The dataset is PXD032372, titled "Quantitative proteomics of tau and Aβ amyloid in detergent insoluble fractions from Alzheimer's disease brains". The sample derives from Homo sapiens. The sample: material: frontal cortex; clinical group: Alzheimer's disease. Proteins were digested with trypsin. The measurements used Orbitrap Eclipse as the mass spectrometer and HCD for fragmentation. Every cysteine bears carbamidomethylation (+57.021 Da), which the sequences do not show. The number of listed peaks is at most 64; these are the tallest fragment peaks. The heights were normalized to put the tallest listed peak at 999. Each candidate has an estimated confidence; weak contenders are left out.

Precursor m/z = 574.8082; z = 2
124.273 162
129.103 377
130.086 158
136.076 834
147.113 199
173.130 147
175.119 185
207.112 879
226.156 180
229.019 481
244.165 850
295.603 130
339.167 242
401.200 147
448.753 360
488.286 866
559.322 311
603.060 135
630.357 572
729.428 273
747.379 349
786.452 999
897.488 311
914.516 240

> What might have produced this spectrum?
{"AYQGVAAPFPK": "99%"}

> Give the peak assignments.
786.45 = y8, 207.11 = a2, 488.29 = y4, 244.17 = y2, 136.08 = imm(Y), 630.36 = y6, 129.10 = y1-H2O, 897.49 = y9-NH3, 559.32 = y5, 729.43 = y7, 914.52 = y9, 147.11 = y1, 226.16 = y2-H2O, 130.09 = y1-NH3

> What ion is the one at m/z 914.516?
The ion observed at m/z 914.516 is y9. It represents the last 9 residues (QGVAAPFPK), charge 1+.

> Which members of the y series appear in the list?
y1, y2, y4, y5, y6, y7, y8 and y9.

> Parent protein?
Neurosecretory protein VGF (VGF, O15240), residues 268 to 278.

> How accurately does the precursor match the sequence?
With a calculated m/z of 574.8086, the error comes to -0.7 ppm.